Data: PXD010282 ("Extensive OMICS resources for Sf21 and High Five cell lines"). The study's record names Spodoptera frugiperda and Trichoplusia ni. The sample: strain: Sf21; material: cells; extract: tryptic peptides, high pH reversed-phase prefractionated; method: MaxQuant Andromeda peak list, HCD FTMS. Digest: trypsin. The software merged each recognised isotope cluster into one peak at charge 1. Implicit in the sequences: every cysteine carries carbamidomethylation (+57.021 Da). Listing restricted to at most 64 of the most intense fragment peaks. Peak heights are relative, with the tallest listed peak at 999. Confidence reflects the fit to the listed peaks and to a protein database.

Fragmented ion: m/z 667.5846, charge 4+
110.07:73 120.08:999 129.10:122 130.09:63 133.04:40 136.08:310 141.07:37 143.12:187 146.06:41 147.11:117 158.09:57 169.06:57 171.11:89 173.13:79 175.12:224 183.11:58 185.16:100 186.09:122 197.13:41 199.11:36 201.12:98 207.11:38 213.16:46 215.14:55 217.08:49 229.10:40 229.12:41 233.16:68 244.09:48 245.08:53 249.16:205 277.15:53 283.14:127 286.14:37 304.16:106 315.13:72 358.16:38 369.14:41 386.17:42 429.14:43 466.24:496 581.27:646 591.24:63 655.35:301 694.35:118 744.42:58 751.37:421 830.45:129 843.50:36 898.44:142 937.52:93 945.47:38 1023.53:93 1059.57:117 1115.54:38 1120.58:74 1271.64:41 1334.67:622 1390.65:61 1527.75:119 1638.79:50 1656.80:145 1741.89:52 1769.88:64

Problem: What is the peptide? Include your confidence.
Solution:
* ANEALRPGKPTNYDELFGIDGSFR: 0.99

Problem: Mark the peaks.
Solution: 175.12 y1, 466.24 y4, 581.27 y5, 694.35 y6, 751.37 y7, 898.44 y8, 186.09 b2, 315.13 b3, 386.17 b4, 655.35 b6, 937.52 b9, 1527.75 b14, 1656.80 b15, 1769.88 b16, 169.06 b2-NH3, 369.14 b4-NH3, 1638.79 b15-H2O, 158.09 a2, 1741.89 a16, 143.12 GI-CO internal, 171.11 GI internal, 199.11 PT internal, 201.12 ID-CO internal, 217.08 DE-CO internal, 229.12 ID internal, 244.09 NE internal, 245.08 DE internal, 286.14 GID internal, 358.16 DEL internal, 591.24 PTNYD internal, 120.08 imm F, 136.08 imm Y